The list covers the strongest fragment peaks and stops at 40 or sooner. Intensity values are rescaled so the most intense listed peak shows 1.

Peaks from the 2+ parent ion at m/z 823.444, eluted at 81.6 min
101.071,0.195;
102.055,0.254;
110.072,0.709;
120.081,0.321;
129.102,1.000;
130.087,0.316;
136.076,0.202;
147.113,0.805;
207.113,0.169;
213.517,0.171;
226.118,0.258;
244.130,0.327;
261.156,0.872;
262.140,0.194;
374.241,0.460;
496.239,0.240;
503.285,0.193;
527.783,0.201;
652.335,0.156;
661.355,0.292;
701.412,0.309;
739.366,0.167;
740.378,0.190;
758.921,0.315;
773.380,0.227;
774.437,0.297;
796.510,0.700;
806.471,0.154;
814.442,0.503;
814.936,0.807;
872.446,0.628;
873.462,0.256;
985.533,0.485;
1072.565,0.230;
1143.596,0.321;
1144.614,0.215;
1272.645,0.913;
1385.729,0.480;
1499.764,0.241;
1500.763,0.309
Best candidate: EDRSLTAVLSAELNK
Estimated confidence: firm
Modifications: none
Molecular formula: C69H120N20O26
Theoretical neutral mass: 1644.8683 Da
Explained intensity: 72%
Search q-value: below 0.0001
Organism: Mus musculus
Precursor neutral mass: 1644.873 Da
Peak labels:
a1: 102.055
y1-H2O: 129.102
y1-NH3: 130.087
y1: 147.113
y2-NH3: 244.130
y2: 261.156
y3: 374.241
y4: 503.285
b10-H2O(2+): 527.783
y6: 661.355
y13(2+): 701.412
y14(2+): 758.921
b7: 773.380
y7: 774.437
p-H2O(2+): 814.442
p-NH3(2+): 814.936
b8: 872.446
b9: 985.533
b10: 1072.565
b11: 1143.596
b12: 1272.645
b13: 1385.729
b14: 1499.764
b14 13C: 1500.763

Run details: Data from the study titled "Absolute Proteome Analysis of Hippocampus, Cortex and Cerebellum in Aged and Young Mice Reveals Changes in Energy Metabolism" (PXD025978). The material is from Mus musculus. Brain regions lysed in SDS; MED FASP digestion with LysC then trypsin without cysteine alkylation; LC-MS/MS on Q Exactive HF; MaxQuant analysis with total protein approach quantification. The sample: strain: C57BL/10J; extract: SDS lysate, MED FASP LysC and trypsin digest. Protein cleavage by trypsin. Mass spectrometer Q Exactive HF, fragmentation HCD.